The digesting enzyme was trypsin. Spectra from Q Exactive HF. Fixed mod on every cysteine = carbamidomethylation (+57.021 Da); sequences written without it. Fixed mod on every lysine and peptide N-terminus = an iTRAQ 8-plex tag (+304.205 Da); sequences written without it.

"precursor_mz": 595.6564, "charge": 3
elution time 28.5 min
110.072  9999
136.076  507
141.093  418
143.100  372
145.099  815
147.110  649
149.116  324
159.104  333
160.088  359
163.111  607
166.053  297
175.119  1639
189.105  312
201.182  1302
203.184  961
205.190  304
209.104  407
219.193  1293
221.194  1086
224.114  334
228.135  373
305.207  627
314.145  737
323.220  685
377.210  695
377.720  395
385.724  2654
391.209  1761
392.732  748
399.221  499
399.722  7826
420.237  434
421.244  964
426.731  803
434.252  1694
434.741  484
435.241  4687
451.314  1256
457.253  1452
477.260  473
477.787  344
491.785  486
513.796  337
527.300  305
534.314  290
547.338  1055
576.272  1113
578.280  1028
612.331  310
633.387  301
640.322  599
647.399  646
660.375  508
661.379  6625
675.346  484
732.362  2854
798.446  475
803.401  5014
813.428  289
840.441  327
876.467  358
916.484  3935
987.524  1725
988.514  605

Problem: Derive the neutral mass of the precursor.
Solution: 1783.947 Da, which is the difference m/z − 1.00728 multiplied by 3.

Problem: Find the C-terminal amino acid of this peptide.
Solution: That is arginine (R).

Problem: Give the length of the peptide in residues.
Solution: Residue count: 14.

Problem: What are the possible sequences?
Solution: EINHAIAGVGTNER
Probability: 99%

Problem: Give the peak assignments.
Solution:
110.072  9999 imm(H)
136.076  507 ?
141.093  418 ?
143.100  372 ?
145.099  815 ?
147.110  649 ?
149.116  324 ?
159.104  333 ?
160.088  359 ?
163.111  607 ?
166.053  297 ?
175.119  1639 y1
189.105  312 ?
201.182  1302 ?
203.184  961 ?
205.190  304 ?
209.104  407 internal HA
219.193  1293 ?
221.194  1086 ?
224.114  334 ?
228.135  373 internal IN
305.207  627 ?
314.145  737 ?
323.220  685 ?
377.210  695 ?
377.720  395 ?
385.724  2654 ?
391.209  1761 b4-17^2+
392.732  748 ?
399.221  499 ?
399.722  7826 b4^2+
420.237  434 ?
421.244  964 ?
426.731  803 b5-17^2+
434.252  1694 b1
434.741  484 ?
435.241  4687 b5^2+
451.314  1256 ?
457.253  1452 ?
477.260  473 ?
477.787  344 ?
491.785  486 b6^2+
513.796  337 ?
527.300  305 b7^2+
534.314  290 ?
547.338  1055 b2
576.272  1113 y5
578.280  1028 ?
612.331  310 ?
633.387  301 a3
640.322  599 ?
647.399  646 ?
660.375  508 ?
661.379  6625 b3
675.346  484 y6
732.362  2854 y7
798.446  475 b4
803.401  5014 y8
813.428  289 ?
840.441  327 ?
876.467  358 ?
916.484  3935 y9
987.524  1725 y10
988.514  605 ?

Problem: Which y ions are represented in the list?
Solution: y1, y5, y6, y7, y8, y9 and y10.

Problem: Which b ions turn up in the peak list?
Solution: b1, b2, b3, b4, b5, b6 and b7.

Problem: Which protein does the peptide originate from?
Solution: Annexin (C7M84_020853, A0A3R7QA34), residues 98 to 111.